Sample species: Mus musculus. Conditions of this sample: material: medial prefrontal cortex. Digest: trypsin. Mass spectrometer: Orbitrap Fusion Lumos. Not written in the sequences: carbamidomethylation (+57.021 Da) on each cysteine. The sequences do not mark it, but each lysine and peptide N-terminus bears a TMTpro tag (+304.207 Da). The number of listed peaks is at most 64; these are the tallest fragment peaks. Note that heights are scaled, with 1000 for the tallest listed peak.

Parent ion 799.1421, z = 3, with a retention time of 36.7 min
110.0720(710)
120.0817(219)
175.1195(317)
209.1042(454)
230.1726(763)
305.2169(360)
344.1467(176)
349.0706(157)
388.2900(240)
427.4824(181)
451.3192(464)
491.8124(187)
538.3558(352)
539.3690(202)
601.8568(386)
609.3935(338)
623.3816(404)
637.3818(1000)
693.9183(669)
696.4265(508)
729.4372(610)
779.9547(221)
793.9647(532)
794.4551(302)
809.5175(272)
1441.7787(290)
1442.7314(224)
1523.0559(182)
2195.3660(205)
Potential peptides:
1. KTGSYGALAEISASK (prob. 99%)
Modifications: only the fixed ones; Elemental formula: C88[13C]21H182N20[15N]6O32; Mass error: +4.4 ppm; Share of listed intensity explained: 52%; Bond coverage: 10 of 14; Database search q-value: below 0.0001; Neutral mass: 2394.404 Da
Marked peaks: [(305.2169, "cleaved tag"), (451.3192, "y(1)"), (491.8124, "b(4)++"), (538.3558, "y(2)"), (601.8568, "b(6)++"), (609.3935, "y(3)"), (637.3818, "b(7)++"), (693.9183, "b(8)++"), (696.4265, "y(4)"), (729.4372, "b(9)++"), (793.9647, "b(10)++"), (809.5175, "y(5)")]